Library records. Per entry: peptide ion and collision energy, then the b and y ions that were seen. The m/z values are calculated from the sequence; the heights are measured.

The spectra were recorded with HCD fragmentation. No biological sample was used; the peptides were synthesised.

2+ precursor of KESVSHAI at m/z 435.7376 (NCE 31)
132.102 <174> y1 / 203.139 <288> y2 / 258.145 <82> b2 / 334.672 <999> b6^2
340.198 <382> y3 / 345.177 <76> b3 / 370.190 <325> b7^2 / 427.230 <572> y4
444.245 <51> b4 / 526.298 <59> y5 / 531.277 <324> b5 / 613.330 <533> y6
668.336 <322> b6 / 739.373 <99> b7 / 742.373 <488> y7

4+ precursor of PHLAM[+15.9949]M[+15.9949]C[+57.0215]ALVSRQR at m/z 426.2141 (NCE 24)
175.119 <33> y1 / 210.124 <9> b4^2 / 235.119 <244> b2 / 273.659 <11> y4^2
283.641 <318> b5^2 / 323.193 <88> y5^2 / 330.515 <40> y8^3 / 348.203 <62> b3
357.159 <96> b6^2 / 379.527 <105> y9^3 / 379.735 <543> y6^2 / 415.254 <968> y7^2
419.240 <254> b4 / 428.539 <112> y10^3 / 437.174 <20> b7^2 / 452.218 <99> y11^3
489.912 <44> y12^3 / 495.269 <999> y8^2 / 535.599 <50> y13^3 / 566.276 <259> b5
568.787 <398> y9^2 / 642.305 <18> y10^2 / 713.311 <43> b6

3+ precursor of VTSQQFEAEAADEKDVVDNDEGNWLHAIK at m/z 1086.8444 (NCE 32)
147.113 <278> y1 / 201.123 <885> b2 / 260.197 <172> y2 / 331.234 <495> y3
416.214 <266> b4 / 468.293 <999> y4 / 544.273 <382> b5 / 581.377 <258> y5
691.341 <127> b6 / 755.868 <96> y13^2 / 767.456 <204> y6 / 820.384 <117> b7
926.963 <110> y16^2 / 938.521 <396> y8 / 991.484 <427> y17^2 / 1020.463 <93> b9
1048.998 <212> y18^2 / 1067.563 <546> y9 / 1084.516 <372> y19^2 / 1120.035 <384> y20^2
1182.590 <271> y10 / 1184.556 <441> y21^2 / 1220.075 <672> y22^2 / 1284.596 <613> y23^2
1296.633 <664> y11 / 1358.130 <851> y24^2 / 1411.660 <858> y12 / 1422.160 <138> y25^2
1510.729 <679> y13 / 1529.705 <280> y27^2 / 1609.797 <193> y14 / 1724.824 <258> y15
1981.961 <83> y17

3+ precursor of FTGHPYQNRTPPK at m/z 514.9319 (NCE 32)
147.113 <71> y1 / 171.113 <15> y3^2 / 244.166 <91> y2 / 249.123 <96> b2
341.218 <171> y3 / 420.738 <12> y7^2 / 442.266 <20> y4 / 443.204 <146> b4
502.270 <58> y8^2 / 550.796 <999> y9^2 / 598.367 <9> y5 / 601.789 <284> b10^2
619.325 <126> y10^2 / 647.836 <332> y11^2 / 650.315 <25> b11^2 / 698.360 <355> y12^2
698.841 <271> b12^2 / 703.320 <200> b6 / 712.410 <59> y6 / 831.378 <8> b7
840.469 <55> y7 / 1003.532 <69> y8 / 1100.585 <331> y9

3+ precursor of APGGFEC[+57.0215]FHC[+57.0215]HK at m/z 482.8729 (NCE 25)
147.113 <41> y1 / 169.097 <102> b2 / 226.119 <8> b3 / 284.172 <11> y2
291.134 <11> y4^2 / 444.202 <52> y3 / 444.684 <30> y6^2 / 509.205 <35> y7^2
581.261 <41> y4 / 582.739 <68> y8^2 / 611.250 <116> y9^2 / 639.761 <999> y10^2
688.287 <305> y11^2 / 888.360 <29> y6